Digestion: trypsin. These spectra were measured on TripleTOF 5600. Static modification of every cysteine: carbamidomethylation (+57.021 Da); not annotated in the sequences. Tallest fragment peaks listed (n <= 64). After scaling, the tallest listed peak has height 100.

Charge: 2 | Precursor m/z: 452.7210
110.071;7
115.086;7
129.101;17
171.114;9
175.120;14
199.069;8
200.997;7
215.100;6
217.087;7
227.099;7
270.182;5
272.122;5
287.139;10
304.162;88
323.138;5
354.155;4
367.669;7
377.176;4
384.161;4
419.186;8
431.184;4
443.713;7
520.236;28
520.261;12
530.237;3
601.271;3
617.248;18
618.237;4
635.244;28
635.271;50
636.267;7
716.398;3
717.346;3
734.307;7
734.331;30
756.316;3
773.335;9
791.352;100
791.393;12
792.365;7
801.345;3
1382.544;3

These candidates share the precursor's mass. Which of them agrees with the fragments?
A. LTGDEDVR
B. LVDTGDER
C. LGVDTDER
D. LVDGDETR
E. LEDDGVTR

Option C.

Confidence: almost certain, 99%
Assignments: 175.120: y1, 304.162: y2, 419.186: y3, 520.236: y4, 635.271: y5, 734.331: y6, 367.669: y6++, 791.352: y7, 171.114: b2, 270.182: b3, 601.271: b6, 287.139: y2-NH3, 617.248: y5-H2O, 618.237: y5-NH3, 773.335: y7-H2O, 443.713: p-H2O++, 272.122: int GVD